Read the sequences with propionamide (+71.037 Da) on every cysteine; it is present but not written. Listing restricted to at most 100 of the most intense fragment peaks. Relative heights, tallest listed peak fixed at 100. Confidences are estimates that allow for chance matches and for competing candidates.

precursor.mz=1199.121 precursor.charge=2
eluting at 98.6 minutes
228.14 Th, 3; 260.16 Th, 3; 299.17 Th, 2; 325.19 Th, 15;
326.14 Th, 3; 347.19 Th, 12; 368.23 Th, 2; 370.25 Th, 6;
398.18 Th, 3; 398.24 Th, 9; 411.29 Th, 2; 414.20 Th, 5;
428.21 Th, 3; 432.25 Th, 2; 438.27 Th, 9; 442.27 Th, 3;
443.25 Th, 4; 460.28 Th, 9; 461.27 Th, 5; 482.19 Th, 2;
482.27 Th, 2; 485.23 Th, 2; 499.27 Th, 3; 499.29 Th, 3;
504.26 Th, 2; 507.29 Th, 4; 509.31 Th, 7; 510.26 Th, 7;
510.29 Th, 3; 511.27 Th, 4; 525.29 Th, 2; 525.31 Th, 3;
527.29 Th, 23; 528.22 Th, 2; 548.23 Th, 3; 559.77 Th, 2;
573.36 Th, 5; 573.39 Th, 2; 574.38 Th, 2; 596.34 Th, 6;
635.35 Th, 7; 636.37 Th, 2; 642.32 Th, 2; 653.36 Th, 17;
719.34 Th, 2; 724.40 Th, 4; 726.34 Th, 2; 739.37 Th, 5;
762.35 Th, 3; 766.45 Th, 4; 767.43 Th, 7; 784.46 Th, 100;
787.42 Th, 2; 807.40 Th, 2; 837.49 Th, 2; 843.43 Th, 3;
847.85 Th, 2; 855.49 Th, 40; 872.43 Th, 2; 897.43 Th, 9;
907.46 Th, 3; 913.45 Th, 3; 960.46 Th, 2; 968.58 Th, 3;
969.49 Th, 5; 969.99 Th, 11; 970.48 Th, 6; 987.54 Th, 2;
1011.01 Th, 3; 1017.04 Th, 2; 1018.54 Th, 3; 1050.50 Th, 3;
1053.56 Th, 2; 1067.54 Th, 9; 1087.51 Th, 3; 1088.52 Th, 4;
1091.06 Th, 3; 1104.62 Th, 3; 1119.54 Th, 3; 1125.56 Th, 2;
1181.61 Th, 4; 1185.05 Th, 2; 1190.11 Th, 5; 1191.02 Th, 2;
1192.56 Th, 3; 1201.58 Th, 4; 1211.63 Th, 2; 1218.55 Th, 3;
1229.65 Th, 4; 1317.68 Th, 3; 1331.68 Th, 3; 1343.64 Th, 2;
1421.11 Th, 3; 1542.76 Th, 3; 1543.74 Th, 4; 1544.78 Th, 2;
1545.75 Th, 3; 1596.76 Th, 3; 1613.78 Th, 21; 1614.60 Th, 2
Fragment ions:
260.16 y2
347.19 y3
460.28 y4
573.36 y5
784.46 y7
855.49 y8
968.58 y9
1229.65 y11
299.17 b3
398.24 b4
527.29 b5
739.37 b7
897.43 b9
1067.54 b11
1542.76 b15
1613.78 b16
442.27 y4-H2O
443.25 y4-NH3
766.45 y7-H2O
767.43 y7-NH3
837.49 y8-H2O
1211.63 y11-H2O
510.26 b5-NH3
1050.50 b11-NH3
1596.76 b16-NH3
370.25 a4
1190.11 precursor-H2O 2+
325.19 internal PNI
438.27 internal PNII
653.36 internal PNIISQ
Best candidate: ALNVEPDGTGLTCSLAPNIISQL
Match probability: 0.99
Intensity explained: 61%
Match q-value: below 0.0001
Protein's organism: Homo sapiens
Precursor neutral mass: 2396.227 Da

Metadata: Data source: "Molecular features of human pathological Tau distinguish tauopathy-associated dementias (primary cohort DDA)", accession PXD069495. The sample was taken from Homo sapiens. Recorded for this sample: material: cerebral cortex; clinical group: chronic traumatic encephalopathy; extract: sarkosyl-insoluble fraction. Proteolysis: trypsin. Measured on timsTOF Pro.